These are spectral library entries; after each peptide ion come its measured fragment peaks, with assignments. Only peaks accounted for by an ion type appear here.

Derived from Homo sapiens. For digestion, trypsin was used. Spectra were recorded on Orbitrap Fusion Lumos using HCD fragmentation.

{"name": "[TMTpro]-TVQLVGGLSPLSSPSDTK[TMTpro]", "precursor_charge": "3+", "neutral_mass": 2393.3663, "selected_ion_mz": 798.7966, "productMz": [157.0972,183.1492,185.0920,211.1441,280.1656,298.1761,315.1664,385.2083,406.2626,426.2437,451.3206,505.3314,552.3684,618.3444,633.3900,667.3953,746.4739,754.4274,833.4693,845.5420,851.4798,902.5631,938.5118,959.5844,1025.5431,1044.6733,1072.6681,1138.6263,1141.6890,1159.6998,1235.6798], "RelativeIntensity": [7.0,21.6,8.2,13.4,14.5,15.5,7.7,6.0,9.1,23.6,21.7,14.1,33.3,11.7,50.8,13.9,68.7,19.7,5.9,53.5,100.0,17.1,26.2,47.0,27.2,6.9,29.0,6.1,13.2,35.3,29.7], "assignment": ["internal VG","internal PL-CO","internal SP","internal PL","internal LSP-H2O","internal LSP","internal GGLS","internal SPLS","b1","y5 2+","y1","b2","y2","y9 2+","b3","y3","b4","y4","y5-H2O","b5","y5","b6","y6","b7","y7","a8","b8","y8","b9-H2O","b9","y9"]}
Probability: 0.99

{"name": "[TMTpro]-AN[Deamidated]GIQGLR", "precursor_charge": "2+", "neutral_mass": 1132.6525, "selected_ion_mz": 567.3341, "productMz": [158.0925,175.1189,271.1765,305.2141,328.1981,345.2244,376.2516,456.2564,491.2787,548.3000,558.3289,626.3609,633.3885,643.3879,661.3840,741.3898,758.4143,789.4417,846.4637], "RelativeIntensity": [5.1,17.4,2.6,3.3,4.7,3.1,7.8,3.1,27.5,9.3,3.0,3.4,3.8,100.0,11.0,3.1,25.1,6.1,9.2], "assignment": ["y1-NH3","y1","y2-NH3","whole tag","y3-NH3","y3","b1","y4-NH3","b2","b3","precursor-H2O 2+","y6-NH3","a4","y6","b4","y7-NH3","y7","b5","b6"]}
Probability: 0.99

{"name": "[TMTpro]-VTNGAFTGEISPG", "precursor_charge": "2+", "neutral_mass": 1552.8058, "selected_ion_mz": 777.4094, "productMz": [120.0809,173.0920,260.1241,288.1188,404.2831,676.3950,747.4318,894.4998,1181.6097], "RelativeIntensity": [27.4,100.0,33.3,10.9,24.6,16.0,57.7,25.7,17.1], "assignment": ["immonium F","y2","y3","internal TGE","b1","b4","b5","b6","b9"]}
Probability: 0.99